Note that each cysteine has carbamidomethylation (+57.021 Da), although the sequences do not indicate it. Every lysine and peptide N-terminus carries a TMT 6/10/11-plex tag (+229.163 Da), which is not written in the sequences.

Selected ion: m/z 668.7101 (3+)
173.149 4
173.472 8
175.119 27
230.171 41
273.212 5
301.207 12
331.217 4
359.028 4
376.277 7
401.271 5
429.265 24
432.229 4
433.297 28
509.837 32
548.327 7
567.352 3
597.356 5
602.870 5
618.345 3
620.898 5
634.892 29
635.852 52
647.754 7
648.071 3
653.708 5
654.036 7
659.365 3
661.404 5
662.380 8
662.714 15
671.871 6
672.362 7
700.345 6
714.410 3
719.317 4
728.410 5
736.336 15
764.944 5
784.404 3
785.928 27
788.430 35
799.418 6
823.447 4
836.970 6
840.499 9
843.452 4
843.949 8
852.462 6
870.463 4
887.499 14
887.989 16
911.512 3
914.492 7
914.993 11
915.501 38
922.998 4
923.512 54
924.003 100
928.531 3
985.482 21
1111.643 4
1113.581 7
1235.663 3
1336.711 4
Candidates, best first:
1. AQPAATAAKPYWDR | 99%
Monoisotopic mass: 2003.0994 Da | Share of listed intensity explained: 36% | Backbone bonds with an ion: 9 of 13 | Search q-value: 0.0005
Matched peaks:
* 175.119 = y1
* 230.171 = whole tag
* 273.212 = a1
* 301.207 = b1
* 401.271 = a2
* 429.265 = b2
* 597.356 = b4
* 618.345 = y8^2
* 634.892 = b9^2
* 662.714 = parent-H2O^3
* 719.317 = y5-NH3
* 736.336 = y5
* 764.944 = b11^2
* 788.430 = y12^2
* 823.447 = b7-NH3
* 843.452 = y13-H2O^2
* 843.949 = y13-NH3^2
* 852.462 = y13^2
* 911.512 = b8
* 915.501 = b13^2
* 1235.663 = y8
* 1336.711 = y9

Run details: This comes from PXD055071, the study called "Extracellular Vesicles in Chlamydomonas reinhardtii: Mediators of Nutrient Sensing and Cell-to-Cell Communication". Sample: Chlamydomonas reinhardtii. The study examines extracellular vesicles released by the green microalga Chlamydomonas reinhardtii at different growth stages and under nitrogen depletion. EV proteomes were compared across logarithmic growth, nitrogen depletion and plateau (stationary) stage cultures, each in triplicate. Conditions of this sample: material: extracellular vesicles from culture medium. Proteolysis: trypsin. The measurements used Orbitrap Fusion as the mass spectrometer and HCD for fragmentation.